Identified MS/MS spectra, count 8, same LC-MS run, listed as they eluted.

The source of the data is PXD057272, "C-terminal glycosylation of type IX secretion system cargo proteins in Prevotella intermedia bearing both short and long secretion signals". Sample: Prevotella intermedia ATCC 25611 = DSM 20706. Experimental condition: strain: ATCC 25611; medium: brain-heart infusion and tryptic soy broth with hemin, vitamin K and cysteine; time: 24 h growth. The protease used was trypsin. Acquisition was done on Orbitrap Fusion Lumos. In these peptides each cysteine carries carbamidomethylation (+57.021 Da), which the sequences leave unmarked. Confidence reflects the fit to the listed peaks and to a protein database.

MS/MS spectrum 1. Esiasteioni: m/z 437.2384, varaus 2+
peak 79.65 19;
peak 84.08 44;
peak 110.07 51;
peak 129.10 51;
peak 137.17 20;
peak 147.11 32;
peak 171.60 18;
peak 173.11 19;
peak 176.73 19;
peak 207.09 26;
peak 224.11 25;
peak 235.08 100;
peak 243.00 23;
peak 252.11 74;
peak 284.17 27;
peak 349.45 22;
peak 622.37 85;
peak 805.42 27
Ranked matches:
- NHPQLHK	98%
Error: +0.6 ppm; Intensity explained: 72%
Peak assignments:
m/z 84.08: K-NH3 immonium
m/z 110.07: H immonium
m/z 129.10: y1-H2O
m/z 147.11: y1
m/z 224.11: a2
m/z 235.08: b2-NH3
m/z 252.11: b2
m/z 284.17: y2
m/z 622.37: y5

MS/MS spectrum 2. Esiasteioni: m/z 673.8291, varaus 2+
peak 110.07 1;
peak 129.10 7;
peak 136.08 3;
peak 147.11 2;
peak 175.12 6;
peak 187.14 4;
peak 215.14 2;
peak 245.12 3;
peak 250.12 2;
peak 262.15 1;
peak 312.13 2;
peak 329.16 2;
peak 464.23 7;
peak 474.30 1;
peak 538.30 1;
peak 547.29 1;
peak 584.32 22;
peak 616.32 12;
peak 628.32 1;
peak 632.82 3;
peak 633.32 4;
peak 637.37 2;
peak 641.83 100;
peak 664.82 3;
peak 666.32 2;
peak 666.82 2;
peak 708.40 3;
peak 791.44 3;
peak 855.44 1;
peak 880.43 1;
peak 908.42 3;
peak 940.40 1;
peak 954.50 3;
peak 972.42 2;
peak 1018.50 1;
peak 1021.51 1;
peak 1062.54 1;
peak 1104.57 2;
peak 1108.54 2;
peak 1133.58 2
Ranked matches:
- DGRYM(+15.99)AYVISR	99%
Error: -0.9 ppm; Intensity explained: 78%
Peak assignments:
m/z 136.08: Y immonium
m/z 175.12: y1
m/z 245.12: y2-NH3
m/z 262.15: y2
m/z 312.13: b3-NH3
m/z 329.16: b3
m/z 474.30: y4
m/z 584.32: y10-CH4SO^2
m/z 616.32: y10^2
m/z 637.37: y5
m/z 641.83: precursor-CH4SO^2
m/z 664.82: precursor-H2O^2
m/z 708.40: y6
m/z 791.44: y7-CH4SO
m/z 855.44: y7
m/z 908.42: b8-CH4SO
m/z 954.50: y8-CH4SO
m/z 972.42: b8
m/z 1018.50: y8
m/z 1021.51: b9-CH4SO
m/z 1108.54: b10-CH4SO

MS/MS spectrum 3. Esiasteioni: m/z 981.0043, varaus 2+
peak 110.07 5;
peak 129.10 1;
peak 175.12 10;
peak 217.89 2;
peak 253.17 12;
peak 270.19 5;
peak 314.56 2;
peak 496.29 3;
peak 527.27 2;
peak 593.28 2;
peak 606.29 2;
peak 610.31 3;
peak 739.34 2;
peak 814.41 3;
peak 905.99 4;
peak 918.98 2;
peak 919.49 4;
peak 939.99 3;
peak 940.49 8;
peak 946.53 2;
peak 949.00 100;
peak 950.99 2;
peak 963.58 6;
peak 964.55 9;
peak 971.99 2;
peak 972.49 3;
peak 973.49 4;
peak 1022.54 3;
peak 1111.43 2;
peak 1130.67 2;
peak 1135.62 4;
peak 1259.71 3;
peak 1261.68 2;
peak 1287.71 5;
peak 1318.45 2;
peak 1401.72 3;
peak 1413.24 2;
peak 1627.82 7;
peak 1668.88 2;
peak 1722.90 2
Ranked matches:
- LRPEHEIAVIEM(+15.99)GASHR	90%
Error: -0.4 ppm; Intensity explained: 71%
Peak assignments:
m/z 110.07: H immonium
m/z 175.12: y1
m/z 253.17: b2-NH3
m/z 270.19: b2
m/z 496.29: b4
m/z 527.27: y5
m/z 610.31: y6-CH4SO
m/z 739.34: y7-CH4SO
m/z 949.00: precursor-CH4SO^2
m/z 971.99: precursor-H2O^2
m/z 972.49: precursor-NH3^2
m/z 1022.54: y10-CH4SO
m/z 1135.62: y11-CH4SO
m/z 1259.71: a11
m/z 1287.71: b11
m/z 1401.72: y13-CH4SO
m/z 1627.82: y15-CH4SO

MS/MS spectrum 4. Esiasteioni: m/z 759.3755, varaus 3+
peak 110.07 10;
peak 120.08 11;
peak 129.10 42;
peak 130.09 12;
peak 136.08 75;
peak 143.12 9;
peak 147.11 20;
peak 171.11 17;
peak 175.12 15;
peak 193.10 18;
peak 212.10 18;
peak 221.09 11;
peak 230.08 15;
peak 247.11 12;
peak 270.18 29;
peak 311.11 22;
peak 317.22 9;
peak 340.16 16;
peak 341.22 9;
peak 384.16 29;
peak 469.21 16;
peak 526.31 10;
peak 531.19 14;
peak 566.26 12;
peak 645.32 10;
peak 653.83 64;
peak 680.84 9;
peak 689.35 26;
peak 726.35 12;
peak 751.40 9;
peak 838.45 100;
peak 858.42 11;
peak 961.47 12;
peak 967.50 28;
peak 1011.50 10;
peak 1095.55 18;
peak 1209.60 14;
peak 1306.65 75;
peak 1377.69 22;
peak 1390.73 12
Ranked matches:
- GYYM(+15.99)VGIVAPNQEPTNHTLR	99%
Error: -0.4 ppm; Intensity explained: 80%
Peak assignments:
m/z 110.07: H immonium
m/z 136.08: Y immonium
m/z 143.12: int(GI-CO)
m/z 171.11: int(GI)
m/z 175.12: y1
m/z 193.10: a2
m/z 212.10: int(PN)
m/z 221.09: b2
m/z 247.11: int(M(+15.99)V)
m/z 270.18: int(VGI)
m/z 311.11: int(YM(+15.99))
m/z 340.16: int(PNQ)
m/z 341.22: int(GIVA)
m/z 384.16: b3
m/z 469.21: int(PNQE)
m/z 526.31: y4
m/z 531.19: b4
m/z 566.26: b5-CH4SO
m/z 645.32: y11-NH3^2
m/z 653.83: y11^2
m/z 680.84: y12-NH3^2
m/z 689.35: y12^2
m/z 838.45: y7
m/z 967.50: y8
m/z 1095.55: y9
m/z 1209.60: y10
m/z 1306.65: y11
m/z 1377.69: y12

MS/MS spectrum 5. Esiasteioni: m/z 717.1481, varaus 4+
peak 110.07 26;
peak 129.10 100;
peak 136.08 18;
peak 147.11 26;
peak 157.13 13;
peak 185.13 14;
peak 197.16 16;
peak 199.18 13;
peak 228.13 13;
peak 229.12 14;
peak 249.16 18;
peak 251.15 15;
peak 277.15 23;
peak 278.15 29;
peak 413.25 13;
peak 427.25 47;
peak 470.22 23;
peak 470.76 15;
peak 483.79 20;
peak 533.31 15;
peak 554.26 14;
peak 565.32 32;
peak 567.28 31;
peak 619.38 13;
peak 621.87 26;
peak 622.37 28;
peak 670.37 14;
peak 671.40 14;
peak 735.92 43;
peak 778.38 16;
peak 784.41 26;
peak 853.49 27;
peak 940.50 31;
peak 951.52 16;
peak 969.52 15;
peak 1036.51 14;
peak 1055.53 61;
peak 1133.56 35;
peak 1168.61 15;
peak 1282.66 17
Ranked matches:
- KLIYTPHIYLVELNIDGVNHAAIMK	99%
Error: +0.4 ppm; Intensity explained: 79%
Peak assignments:
m/z 110.07: H immonium
m/z 129.10: y1-H2O
m/z 136.08: Y immonium
m/z 147.11: y1
m/z 157.13: int(AI-CO)
m/z 185.13: int(AI)
m/z 228.13: int(LN)
m/z 229.12: int(VE)
m/z 249.16: int(IY-CO)
m/z 251.15: int(HI)
m/z 277.15: int(IY)
m/z 278.15: y2
m/z 427.25: b7^2
m/z 470.76: y9^2
m/z 483.79: b8^2
m/z 533.31: y5
m/z 565.32: b9^2
m/z 619.38: b5
m/z 621.87: b10^2
m/z 622.37: b10^2+i
m/z 670.37: y6
m/z 671.40: b11^2
m/z 735.92: b12^2
m/z 784.41: y7
m/z 853.49: b7
m/z 940.50: y9
m/z 1055.53: y10
m/z 1168.61: y11
m/z 1282.66: y12

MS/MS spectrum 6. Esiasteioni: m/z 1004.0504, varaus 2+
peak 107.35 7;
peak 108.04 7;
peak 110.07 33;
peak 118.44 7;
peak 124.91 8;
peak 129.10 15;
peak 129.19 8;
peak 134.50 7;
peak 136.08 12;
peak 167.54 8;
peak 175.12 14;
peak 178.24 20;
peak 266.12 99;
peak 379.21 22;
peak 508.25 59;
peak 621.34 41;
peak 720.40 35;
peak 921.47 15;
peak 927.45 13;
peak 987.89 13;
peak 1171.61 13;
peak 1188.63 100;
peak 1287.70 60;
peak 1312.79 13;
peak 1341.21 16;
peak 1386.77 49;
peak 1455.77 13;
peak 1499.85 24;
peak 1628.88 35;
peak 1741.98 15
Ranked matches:
- AGHIELVVPVAHIWYFR	99%
Error: -1.4 ppm; Intensity explained: 80%
Peak assignments:
m/z 110.07: H immonium
m/z 136.08: Y immonium
m/z 175.12: y1
m/z 266.12: b3
m/z 379.21: b4
m/z 508.25: b5
m/z 621.34: b6
m/z 720.40: b7
m/z 921.47: y6
m/z 1171.61: y9-NH3
m/z 1188.63: y9
m/z 1287.70: y10
m/z 1386.77: y11
m/z 1499.85: y12
m/z 1628.88: y13
m/z 1741.98: y14

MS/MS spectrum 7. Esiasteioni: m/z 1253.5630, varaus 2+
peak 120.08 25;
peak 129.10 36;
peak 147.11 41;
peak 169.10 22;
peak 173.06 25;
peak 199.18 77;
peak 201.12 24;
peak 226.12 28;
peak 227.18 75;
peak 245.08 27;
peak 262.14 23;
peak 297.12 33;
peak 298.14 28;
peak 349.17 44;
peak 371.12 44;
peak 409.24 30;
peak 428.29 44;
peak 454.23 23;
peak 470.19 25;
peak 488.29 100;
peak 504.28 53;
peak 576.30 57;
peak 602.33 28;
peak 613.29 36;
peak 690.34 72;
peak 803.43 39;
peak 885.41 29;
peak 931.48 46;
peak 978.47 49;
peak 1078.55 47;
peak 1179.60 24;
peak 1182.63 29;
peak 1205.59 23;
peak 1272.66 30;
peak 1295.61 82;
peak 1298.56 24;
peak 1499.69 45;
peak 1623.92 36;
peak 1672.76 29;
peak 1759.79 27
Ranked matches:
- GDESVLFSGDGFGCFGALNGGISDK	90%
Error: -0.1 ppm; Intensity explained: 41%
Peak assignments:
m/z 120.08: F immonium
m/z 129.10: y1-H2O
m/z 147.11: y1
m/z 173.06: b2
m/z 262.14: y2
m/z 349.17: y3
m/z 371.12: b4-H2O
m/z 470.19: b5-H2O
m/z 576.30: y6
m/z 690.34: y7
m/z 803.43: y8
m/z 931.48: y10
m/z 1078.55: y11
m/z 1295.61: y13
m/z 1499.69: y15

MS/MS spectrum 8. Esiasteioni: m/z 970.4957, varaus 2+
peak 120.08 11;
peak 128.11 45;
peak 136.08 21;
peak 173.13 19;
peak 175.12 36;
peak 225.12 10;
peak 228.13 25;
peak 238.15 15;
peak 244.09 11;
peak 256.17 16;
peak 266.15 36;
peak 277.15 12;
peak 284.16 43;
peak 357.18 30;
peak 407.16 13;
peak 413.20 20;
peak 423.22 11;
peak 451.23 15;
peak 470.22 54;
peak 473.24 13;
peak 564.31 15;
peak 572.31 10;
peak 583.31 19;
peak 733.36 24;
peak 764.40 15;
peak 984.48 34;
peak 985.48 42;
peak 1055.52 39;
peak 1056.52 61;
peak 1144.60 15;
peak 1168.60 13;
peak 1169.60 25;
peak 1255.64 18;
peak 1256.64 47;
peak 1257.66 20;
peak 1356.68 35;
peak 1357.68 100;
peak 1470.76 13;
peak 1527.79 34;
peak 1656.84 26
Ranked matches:
- LNEYYIGQLIYFFEK	90%
Error: +0.0 ppm; Intensity explained: 13%
Peak assignments:
m/z 120.08: F immonium
m/z 136.08: Y immonium
m/z 228.13: b2
m/z 357.18: b3
m/z 423.22: y3
m/z 733.36: y5
m/z 1144.60: y9